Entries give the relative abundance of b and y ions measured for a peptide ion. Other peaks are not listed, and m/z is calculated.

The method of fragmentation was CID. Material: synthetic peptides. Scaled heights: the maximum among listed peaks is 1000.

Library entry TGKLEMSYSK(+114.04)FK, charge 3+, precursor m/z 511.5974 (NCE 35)
268.663 ... 20 y3^2
287.171 ... 50 b3
294.181 ... 310 y2
312.179 ... 130 y4^2
330.673 ... 90 b6^2
374.189 ... 140 b7^2
393.711 ... 300 y5^2
400.255 ... 60 b4
437.227 ... 130 y6^2
455.721 ... 150 b8^2
502.747 ... 120 y7^2
529.298 ... 180 b5
536.319 ... 360 y3
567.268 ... 20 y8^2
620.306 ... 340 b10^2
623.351 ... 1000 y4
623.810 ... 320 y9^2
660.339 ... 240 b6
687.858 ... 120 y10^2
693.840 ... 120 b11^2
716.369 ... 80 y11^2
747.371 ... 300 b7
786.414 ... 320 y5
873.446 ... 130 y6
910.434 ... 80 b8
997.466 ... 10 b9

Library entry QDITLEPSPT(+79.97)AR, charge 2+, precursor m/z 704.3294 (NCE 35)
244.093 ... 170 b2
246.156 ... 30 y2
354.657 ... 40 y6^2
357.177 ... 90 b3
427.170 ... 1000 y3
458.225 ... 60 b4
524.223 ... 70 y4
526.245 ... 30 y9^2
571.309 ... 90 b5
582.787 ... 30 y10^2
611.255 ... 190 y5
640.300 ... 160 y11^2
708.308 ... 40 y6
797.404 ... 20 b7
837.350 ... 100 y7
950.434 ... 40 y8
981.489 ... 10 b9
1051.482 ... 70 y9
1164.566 ... 20 y10
1233.540 ... 20 b11

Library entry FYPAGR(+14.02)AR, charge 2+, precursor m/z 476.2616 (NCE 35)
311.139 ... 60 b2
321.196 ... 1000 y6^2
389.206 ... 20 b7^2
402.727 ... 120 y7^2
544.331 ... 40 y5
641.384 ... 320 y6
777.404 ... 20 b7
804.448 ... 40 y7

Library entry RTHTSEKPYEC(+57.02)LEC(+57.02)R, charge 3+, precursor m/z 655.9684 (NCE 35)
248.635 ... 10 b4^2
258.156 ... 30 b2
335.150 ... 300 y2
356.672 ... 30 b6^2
395.215 ... 90 b3
420.720 ... 200 b7^2
464.192 ... 120 y3
469.246 ... 80 b8^2
496.263 ... 80 b4
515.210 ... 20 y7^2
550.778 ... 150 b9^2
563.736 ... 1000 y8^2
577.276 ... 200 y4
583.295 ... 140 b5
615.299 ... 240 b10^2
627.784 ... 200 y9^2
692.305 ... 10 y10^2
695.314 ... 100 b11^2
712.337 ... 530 b6
735.821 ... 20 y11^2
737.307 ... 460 y5
751.856 ... 70 b12^2
786.345 ... 40 y12^2
816.378 ... 330 b13^2
840.432 ... 930 b7
854.875 ... 50 y13^2
866.349 ... 450 y6
896.393 ... 70 b14^2
905.398 ... 130 y14^2
1029.413 ... 220 y7
1126.466 ... 590 y8
1254.561 ... 10 y9

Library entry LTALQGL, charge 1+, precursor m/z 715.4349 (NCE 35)
286.176 ... 80 b3
317.182 ... 290 y3
399.260 ... 230 b4
430.266 ... 130 y4
501.303 ... 180 y5
527.319 ... 1000 b5
584.340 ... 280 b6
602.351 ... 70 y6

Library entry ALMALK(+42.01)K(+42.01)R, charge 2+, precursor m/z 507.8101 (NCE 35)
175.119 ... 100 y1
185.128 ... 90 b2
314.711 ... 20 y4^2
316.169 ... 180 b3
345.224 ... 260 y2
350.229 ... 20 y5^2
387.206 ... 250 b4
415.749 ... 1000 y6^2
472.292 ... 110 y7^2
500.290 ... 230 b5
515.330 ... 500 y3
628.414 ... 430 y4
670.396 ... 180 b6
699.451 ... 580 y5
830.492 ... 250 y6
840.501 ... 190 b7

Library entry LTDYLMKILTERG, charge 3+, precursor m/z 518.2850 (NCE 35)
215.139 ... 69 b2
330.166 ... 17 b3
361.183 ... 34 y3
408.751 ... 34 y7^2
433.228 ... 69 b7^2
462.231 ... 276 y4
474.271 ... 172 y8^2
489.770 ... 345 b8^2
493.229 ... 86 b4
530.813 ... 69 y9^2
546.312 ... 52 b9^2
575.315 ... 86 y5
606.313 ... 34 b5
612.344 ... 103 y10^2
661.357 ... 34 b11^2
669.858 ... 1000 y11^2
688.399 ... 52 y6
720.382 ... 293 y12^2
737.354 ... 52 b6
865.449 ... 17 b7
978.533 ... 34 b8

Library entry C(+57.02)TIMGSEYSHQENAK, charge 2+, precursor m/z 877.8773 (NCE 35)
262.086 ... 30 b2
332.193 ... 100 y3
375.170 ... 240 b3
461.235 ... 100 y4
488.728 ... 40 y8^2
506.210 ... 80 b4
553.249 ... 40 y9^2
563.232 ... 20 b5
589.294 ... 230 y5
596.765 ... 30 y10^2
625.276 ... 80 y11^2
650.264 ... 40 b6
690.796 ... 330 y12^2
712.284 ... 40 b12^2
726.353 ... 280 y6
747.338 ... 460 y13^2
769.306 ... 60 b13^2
779.306 ... 90 b7
797.862 ... 120 y14^2
804.825 ... 110 b14^2
813.385 ... 710 y7
942.370 ... 60 b8
976.448 ... 500 y8
1029.402 ... 40 b9
1105.491 ... 290 y9
1166.460 ... 200 b10
1192.523 ... 360 y10
1249.544 ... 1000 y11
1294.519 ... 220 b11
1380.585 ... 560 y12
1423.562 ... 230 b12
1493.669 ... 110 y13
1537.605 ... 100 b13
1608.642 ... 100 b14

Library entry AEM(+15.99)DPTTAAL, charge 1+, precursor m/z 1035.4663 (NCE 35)
463.149 ... 20 b4
573.324 ... 140 y6
661.250 ... 60 b6
688.351 ... 50 y7
762.297 ... 220 b7
833.335 ... 1000 b8
835.387 ... 40 y8
904.372 ... 940 b9

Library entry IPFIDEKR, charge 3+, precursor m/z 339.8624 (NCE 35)
175.119 ... 30 y1
211.144 ... 40 b2
216.632 ... 410 y3^2
330.687 ... 20 y5^2
358.213 ... 10 b3
404.222 ... 360 y6^2
452.748 ... 1000 y7^2
547.283 ... 10 y4
586.324 ... 240 b5
660.367 ... 10 y5

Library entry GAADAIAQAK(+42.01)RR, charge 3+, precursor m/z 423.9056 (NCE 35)
129.066 ... 40 b2
200.103 ... 30 b3
315.130 ... 30 b4
350.714 ... 20 y5^2
386.167 ... 150 b5
442.775 ... 150 y7^2
478.293 ... 170 y8^2
499.251 ... 20 b6
535.807 ... 360 y9^2
571.325 ... 1000 y10^2

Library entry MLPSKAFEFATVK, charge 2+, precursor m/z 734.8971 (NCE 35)
245.132 ... 10 b2
347.229 ... 10 y3
418.266 ... 10 y4
520.792 ... 30 y9^2
564.308 ... 10 y10^2
565.334 ... 50 y5
612.835 ... 1000 y11^2
628.349 ... 30 b6
661.844 ... 10 b12^2
669.377 ... 40 y12^2
694.377 ... 30 y6
841.445 ... 60 y7
904.460 ... 20 b8
912.483 ... 120 y8
1040.578 ... 20 y9
1127.609 ... 20 y10
1224.662 ... 90 y11

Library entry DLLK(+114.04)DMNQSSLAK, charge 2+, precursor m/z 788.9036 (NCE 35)
229.118 ... 40 b2
331.234 ... 50 y3
342.202 ... 80 b3
418.266 ... 100 y4
497.237 ... 20 y9^2
505.298 ... 190 y5
584.340 ... 190 b4
618.306 ... 470 y10^2
623.790 ... 10 b10^2
633.357 ... 130 y6
674.848 ... 580 y11^2
680.332 ... 20 b11^2
699.367 ... 120 b5
715.851 ... 20 b12^2
731.390 ... 550 y12^2
747.400 ... 260 y7
830.408 ... 80 b6
878.440 ... 290 y8
944.451 ... 60 b7
993.467 ... 1000 y9
1072.509 ... 70 b8
1159.541 ... 50 b9
1235.605 ... 200 y10
1246.573 ... 30 b10
1348.689 ... 20 y11
1359.657 ... 80 b11
1430.694 ... 100 b12